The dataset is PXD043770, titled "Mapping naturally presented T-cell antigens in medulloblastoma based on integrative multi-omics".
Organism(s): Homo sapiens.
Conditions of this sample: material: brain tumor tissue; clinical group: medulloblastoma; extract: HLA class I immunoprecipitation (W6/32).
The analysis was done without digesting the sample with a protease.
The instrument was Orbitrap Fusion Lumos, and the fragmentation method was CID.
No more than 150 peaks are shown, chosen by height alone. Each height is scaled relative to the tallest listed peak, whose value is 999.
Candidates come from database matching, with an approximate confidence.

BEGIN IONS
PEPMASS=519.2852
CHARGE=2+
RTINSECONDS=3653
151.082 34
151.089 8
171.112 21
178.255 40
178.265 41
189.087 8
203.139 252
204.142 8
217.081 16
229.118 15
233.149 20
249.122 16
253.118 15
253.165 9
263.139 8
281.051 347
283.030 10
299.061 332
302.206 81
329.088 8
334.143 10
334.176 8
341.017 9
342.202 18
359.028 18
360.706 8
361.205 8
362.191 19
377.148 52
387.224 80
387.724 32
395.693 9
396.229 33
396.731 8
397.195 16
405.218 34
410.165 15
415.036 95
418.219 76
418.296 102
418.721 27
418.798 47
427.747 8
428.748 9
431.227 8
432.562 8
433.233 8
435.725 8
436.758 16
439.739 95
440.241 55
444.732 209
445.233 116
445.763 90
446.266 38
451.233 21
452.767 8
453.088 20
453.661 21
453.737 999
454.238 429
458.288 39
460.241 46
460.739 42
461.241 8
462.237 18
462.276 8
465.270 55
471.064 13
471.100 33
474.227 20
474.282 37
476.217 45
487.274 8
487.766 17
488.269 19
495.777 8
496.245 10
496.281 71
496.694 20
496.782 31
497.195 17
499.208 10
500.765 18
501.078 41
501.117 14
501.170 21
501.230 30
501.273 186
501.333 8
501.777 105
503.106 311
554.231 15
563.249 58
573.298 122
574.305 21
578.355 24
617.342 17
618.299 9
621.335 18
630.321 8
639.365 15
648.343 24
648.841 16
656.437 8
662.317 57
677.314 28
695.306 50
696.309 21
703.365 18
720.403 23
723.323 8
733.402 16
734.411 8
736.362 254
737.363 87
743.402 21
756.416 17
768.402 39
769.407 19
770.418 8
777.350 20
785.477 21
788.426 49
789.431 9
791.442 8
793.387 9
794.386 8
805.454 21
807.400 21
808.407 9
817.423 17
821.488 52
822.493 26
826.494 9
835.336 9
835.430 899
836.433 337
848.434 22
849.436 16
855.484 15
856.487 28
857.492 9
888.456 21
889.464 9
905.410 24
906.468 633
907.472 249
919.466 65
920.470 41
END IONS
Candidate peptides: {"DTSRIYVAL": "99%"}
Modified residues: none | Monoisotopic mass: 1036.5553 Da | Precursor mass error: +0.5 ppm | Bonds covered: 6 of 8 | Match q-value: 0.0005 | Source protein: Protein UXT (UXT, Q9UBK9) | Residues whose order the peaks leave open: D1-T2, S3-R4
Labelled peaks: int VA 171.112 | a2 189.087 | y2 203.139 | y2 isotope 204.142 | b2 217.081 | int YV 263.139 | y3 302.206 | int YVA 334.176 | b7++ 418.219 | b7++ isotope 418.721 | b8-H2O++ 444.732 | b8-H2O++ isotope 445.233 | y8-H2O++ 452.767 | b8++ 453.737 | b8++ isotope 454.238 | y4 465.270 | b5 573.298 | b5 isotope 574.305 | y5 578.355 | b6 736.362 | b6 isotope 737.363 | b7-H2O 817.423 | y7 821.488 | y7 isotope 822.493 | b7 835.430 | b7 isotope 836.433 | b8-H2O 888.456 | b8-H2O isotope 889.464 | b8 906.468 | b8 isotope 907.472